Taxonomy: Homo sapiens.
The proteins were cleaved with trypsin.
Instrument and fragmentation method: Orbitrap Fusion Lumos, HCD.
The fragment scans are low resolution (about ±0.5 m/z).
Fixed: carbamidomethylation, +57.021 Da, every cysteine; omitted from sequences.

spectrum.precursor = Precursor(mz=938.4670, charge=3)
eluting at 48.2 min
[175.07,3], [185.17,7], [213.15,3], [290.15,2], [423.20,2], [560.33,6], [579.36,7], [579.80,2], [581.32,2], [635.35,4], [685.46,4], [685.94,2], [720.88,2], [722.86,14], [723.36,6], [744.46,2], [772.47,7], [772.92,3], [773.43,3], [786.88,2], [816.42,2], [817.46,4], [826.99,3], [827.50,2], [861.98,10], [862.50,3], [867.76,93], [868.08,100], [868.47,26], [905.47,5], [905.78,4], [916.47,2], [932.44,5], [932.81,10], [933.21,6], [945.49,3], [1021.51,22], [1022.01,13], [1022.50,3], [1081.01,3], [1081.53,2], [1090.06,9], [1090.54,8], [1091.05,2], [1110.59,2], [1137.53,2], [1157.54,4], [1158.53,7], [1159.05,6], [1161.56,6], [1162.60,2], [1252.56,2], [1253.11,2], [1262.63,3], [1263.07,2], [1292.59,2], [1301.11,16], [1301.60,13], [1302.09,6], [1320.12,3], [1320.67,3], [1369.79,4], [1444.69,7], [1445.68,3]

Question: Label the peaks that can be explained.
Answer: 175.07 -> y1 +R; 290.15 -> y2 +D; 817.46 -> y7; 945.49 -> y8 +K; 1161.56 -> y10 +SE; 1444.69 -> y13 +PAD; 722.86 -> y13++; 1021.51 -> y18++; 1090.06 -> y19++ +H; 1158.53 -> y20++ +H; 772.92 -> y20+++; 1252.56 -> y22++ +GM; 1301.11 -> y23++ +P; 868.08 -> y23+++; 213.15 -> b2 +VL; 635.35 -> b6; 772.47 -> b7 +H; 1110.59 -> b10 +PIQ; 1369.79 -> b12 +MK; 826.99 -> b15++ +PAD; 1262.63 -> b23++; 1320.12 -> b24++ +D; 185.17 -> a2; 744.46 -> a7; 932.81 -> precursor-H2O+++; 1162.60 -> y10 isotope; 1445.68 -> y13 isotope

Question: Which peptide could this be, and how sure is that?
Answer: VLPGMHHPIQMKPADSEKNNAVEDR (99%)

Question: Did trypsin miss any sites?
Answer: 1, located after K18.